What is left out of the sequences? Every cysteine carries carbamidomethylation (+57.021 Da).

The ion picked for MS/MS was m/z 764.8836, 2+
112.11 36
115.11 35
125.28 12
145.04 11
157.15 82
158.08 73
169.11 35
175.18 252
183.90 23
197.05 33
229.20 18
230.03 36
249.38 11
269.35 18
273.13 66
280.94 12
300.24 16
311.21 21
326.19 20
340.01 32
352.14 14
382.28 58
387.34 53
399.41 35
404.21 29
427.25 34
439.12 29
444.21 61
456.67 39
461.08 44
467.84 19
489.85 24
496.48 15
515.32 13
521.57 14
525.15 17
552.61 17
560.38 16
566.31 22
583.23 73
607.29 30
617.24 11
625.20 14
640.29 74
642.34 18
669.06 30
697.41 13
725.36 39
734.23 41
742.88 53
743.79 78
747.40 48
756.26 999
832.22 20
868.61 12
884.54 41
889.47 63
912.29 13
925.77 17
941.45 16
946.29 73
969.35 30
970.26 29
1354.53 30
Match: no peptide assigned

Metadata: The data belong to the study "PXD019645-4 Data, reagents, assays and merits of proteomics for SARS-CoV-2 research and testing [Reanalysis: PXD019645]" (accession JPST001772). Proteins were digested with trypsin. The instrument in this experiment was Orbitrap Fusion Lumos. Fragments were measured at unit resolution, so match them within 0.5 m/z.